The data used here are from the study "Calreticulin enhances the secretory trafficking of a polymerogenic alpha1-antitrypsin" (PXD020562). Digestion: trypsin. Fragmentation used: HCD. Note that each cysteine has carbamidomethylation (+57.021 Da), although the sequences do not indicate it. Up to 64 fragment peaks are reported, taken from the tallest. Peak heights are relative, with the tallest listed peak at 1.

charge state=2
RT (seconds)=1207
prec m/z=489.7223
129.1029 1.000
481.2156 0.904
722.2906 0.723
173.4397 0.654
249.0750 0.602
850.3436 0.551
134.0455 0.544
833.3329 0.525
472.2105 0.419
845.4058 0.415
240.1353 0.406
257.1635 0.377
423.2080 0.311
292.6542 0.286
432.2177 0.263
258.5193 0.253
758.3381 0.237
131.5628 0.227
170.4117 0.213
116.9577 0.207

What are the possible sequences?
KQKTDEDD
ID confidence: secure

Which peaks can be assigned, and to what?
134.0455	y1
240.1353	b2-NH3
249.0750	y2
257.1635	b2
292.6542	b5-NH3++
423.2080	b7++
481.2156	precursor-NH3++
722.2906	y6
833.3329	y7-NH3
845.4058	b7
850.3436	y7